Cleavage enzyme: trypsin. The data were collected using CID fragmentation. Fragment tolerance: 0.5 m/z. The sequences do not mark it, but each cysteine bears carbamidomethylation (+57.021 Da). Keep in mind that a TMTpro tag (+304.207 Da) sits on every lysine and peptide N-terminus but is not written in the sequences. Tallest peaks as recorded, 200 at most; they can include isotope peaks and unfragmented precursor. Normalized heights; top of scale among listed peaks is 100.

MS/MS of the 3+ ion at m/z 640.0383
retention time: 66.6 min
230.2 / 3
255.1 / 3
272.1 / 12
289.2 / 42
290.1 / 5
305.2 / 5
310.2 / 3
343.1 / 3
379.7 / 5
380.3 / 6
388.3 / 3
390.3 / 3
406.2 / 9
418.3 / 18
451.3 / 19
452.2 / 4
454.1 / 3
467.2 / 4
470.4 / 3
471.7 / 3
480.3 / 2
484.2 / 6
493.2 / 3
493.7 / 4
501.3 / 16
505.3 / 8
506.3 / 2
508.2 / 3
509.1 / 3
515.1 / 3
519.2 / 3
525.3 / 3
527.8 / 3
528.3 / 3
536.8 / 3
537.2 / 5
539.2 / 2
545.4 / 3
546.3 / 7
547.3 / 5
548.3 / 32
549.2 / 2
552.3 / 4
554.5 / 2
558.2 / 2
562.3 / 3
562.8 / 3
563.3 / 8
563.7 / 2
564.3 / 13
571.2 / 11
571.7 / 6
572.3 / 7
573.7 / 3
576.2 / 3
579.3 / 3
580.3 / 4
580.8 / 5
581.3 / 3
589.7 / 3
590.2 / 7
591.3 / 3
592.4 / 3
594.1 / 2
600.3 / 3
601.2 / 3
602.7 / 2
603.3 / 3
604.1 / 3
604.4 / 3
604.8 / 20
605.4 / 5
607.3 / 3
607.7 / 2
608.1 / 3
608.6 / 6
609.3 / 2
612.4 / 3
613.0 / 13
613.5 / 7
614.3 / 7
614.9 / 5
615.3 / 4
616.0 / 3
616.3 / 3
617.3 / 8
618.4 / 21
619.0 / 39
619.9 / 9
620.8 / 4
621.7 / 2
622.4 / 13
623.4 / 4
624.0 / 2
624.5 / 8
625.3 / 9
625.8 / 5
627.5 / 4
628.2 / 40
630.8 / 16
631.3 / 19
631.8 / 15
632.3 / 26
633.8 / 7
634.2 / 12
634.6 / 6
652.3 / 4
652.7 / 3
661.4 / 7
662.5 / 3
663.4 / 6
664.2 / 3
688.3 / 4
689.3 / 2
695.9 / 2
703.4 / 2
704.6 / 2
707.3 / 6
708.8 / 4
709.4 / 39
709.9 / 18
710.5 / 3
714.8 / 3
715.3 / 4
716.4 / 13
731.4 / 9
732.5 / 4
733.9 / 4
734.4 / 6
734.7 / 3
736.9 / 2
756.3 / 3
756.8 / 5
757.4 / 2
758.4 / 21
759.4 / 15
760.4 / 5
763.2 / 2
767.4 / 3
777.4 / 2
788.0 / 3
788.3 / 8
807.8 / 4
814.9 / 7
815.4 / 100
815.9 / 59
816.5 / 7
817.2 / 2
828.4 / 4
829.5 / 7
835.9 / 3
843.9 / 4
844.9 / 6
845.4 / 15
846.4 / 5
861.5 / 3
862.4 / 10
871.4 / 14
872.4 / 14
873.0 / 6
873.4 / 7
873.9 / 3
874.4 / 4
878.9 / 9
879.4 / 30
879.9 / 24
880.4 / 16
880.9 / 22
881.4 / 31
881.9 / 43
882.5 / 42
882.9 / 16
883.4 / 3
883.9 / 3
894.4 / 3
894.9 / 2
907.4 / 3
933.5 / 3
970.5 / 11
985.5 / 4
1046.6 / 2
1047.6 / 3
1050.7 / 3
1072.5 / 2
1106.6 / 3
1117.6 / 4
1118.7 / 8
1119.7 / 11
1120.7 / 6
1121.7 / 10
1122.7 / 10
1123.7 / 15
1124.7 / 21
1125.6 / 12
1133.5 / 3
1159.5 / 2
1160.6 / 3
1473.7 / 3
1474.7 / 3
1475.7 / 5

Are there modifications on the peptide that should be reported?
No reportable modification.

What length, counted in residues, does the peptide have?
11 residues.

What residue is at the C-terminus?
Arginine, symbol R.

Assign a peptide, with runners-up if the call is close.
TVFGYLKPDNR, probability 0.99

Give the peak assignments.
  815.4 b9^2
  289.2 y2
  758.4 b8^2
  709.9 b7^2
  501.3 y4
  272.1 y2-NH3
  406.2 b1
  505.3 b2
  624.5 a3
  652.3 b3
  985.5 b6
  933.5 y5
  1046.6 y6
  506.3 b2 13C

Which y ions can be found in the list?
y2, y4, y5 and y6.

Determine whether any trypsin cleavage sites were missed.
None present.

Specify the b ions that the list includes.
b1, b2, b3, b6, b7, b8 and b9.

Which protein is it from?
Sex comb on midleg-like protein 2 (SCML2, Q9UQR0), residues 408 to 418.